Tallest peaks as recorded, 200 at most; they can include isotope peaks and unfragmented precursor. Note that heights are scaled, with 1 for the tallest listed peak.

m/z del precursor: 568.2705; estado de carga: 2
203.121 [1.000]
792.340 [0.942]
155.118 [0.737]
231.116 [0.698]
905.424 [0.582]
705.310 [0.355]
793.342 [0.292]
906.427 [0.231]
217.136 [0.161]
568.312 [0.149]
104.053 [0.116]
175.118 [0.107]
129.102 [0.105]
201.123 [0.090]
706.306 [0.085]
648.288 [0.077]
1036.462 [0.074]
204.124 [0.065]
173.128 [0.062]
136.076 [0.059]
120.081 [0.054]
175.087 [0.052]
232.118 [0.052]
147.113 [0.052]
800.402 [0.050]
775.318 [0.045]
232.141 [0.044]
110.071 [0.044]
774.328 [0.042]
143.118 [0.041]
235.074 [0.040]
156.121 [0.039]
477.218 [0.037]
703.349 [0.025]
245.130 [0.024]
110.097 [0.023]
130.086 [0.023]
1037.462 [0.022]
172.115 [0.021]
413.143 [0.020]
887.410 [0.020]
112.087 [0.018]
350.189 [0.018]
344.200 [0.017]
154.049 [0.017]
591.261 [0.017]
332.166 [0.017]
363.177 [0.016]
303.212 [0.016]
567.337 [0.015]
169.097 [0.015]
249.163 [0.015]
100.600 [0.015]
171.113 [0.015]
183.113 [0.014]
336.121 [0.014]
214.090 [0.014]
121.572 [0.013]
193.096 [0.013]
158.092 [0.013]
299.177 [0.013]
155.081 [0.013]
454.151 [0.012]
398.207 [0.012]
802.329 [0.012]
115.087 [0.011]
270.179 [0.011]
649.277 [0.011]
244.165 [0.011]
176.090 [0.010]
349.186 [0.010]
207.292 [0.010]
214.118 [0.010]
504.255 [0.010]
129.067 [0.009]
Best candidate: VMISGGNNMGR (0.99)
Elemental formula: C44H78N16O15S2 | Monoisotopic mass: 1134.5274 Da | Precursor mass error: -0.8 ppm | Intensity explained: 73% | Measured neutral mass: 1134.526 Da
Peak annotations: 203.121 is a2, 792.340 is y8, 231.116 is b2, 905.424 is y9, 705.310 is y7, 793.342 is y8 M+1, 906.427 is y9 M+1, 217.136 is int. MI-CO, 104.053 is imm. M, 175.118 is y1, 201.123 is int. IS, 648.288 is y6, 1036.462 is y10, 204.124 is a2 M+1, 173.128 is int. IS-CO, 232.118 is b2 M+1, 775.318 is y8-NH3, 232.141 is y2, 774.328 is y8-H2O, 477.218 is y4, 245.130 is int. MI, 1037.462 is y10 M+1, 887.410 is y9-H2O, 112.087 is imm. R-NH3, 344.200 is b3, 591.261 is y5, 332.166 is int. MIS, 363.177 is y3, 183.113 is int. IS-H2O, 158.092 is y1-NH3

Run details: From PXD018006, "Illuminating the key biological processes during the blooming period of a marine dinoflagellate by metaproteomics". Species of origin: Prorocentrum donghaiense. Metaproteomic comparison of field-collected cells of the bloom-forming marine dinoflagellate Prorocentrum donghaiense at non-bloom, mid-bloom and late-bloom stages, asking how high biomass growth is sustained under low CO2 and inorganic nutrients. The deposited runs appear to be high-pH fractions of peptide samples. Digestion: trypsin. The peptide ions were fragmented by HCD; the mass spectrometer was Q Exactive HF.